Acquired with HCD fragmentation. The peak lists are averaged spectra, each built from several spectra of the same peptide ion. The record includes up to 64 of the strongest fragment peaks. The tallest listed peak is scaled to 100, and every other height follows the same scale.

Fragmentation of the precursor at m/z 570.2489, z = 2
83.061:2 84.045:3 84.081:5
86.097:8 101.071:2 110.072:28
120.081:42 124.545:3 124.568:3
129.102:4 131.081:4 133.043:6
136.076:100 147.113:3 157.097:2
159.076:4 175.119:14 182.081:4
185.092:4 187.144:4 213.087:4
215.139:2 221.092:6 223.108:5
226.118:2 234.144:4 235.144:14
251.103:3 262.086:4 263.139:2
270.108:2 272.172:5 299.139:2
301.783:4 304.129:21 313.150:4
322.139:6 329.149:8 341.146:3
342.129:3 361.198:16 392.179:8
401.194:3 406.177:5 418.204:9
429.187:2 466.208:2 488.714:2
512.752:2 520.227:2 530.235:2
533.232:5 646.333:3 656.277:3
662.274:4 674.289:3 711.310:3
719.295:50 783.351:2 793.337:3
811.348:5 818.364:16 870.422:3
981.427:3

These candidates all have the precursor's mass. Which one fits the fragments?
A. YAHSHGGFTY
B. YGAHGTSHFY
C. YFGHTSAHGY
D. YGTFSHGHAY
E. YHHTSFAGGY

B

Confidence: almost certain, 99%
Ion assignments: 110.072 imm(H); 120.081 imm(F); 131.081 int(GT-CO); 136.076 imm(Y); 159.076 int(GT); 182.081 y1; 221.092 b2; 329.149 y2; 401.194 a4; 406.177 b8++; 429.187 b4; 466.208 y3; 488.714 y9++; 656.277 b7-H2O; 674.289 b7; 711.310 y6; 783.351 a8; 793.337 b8-H2O; 811.348 b8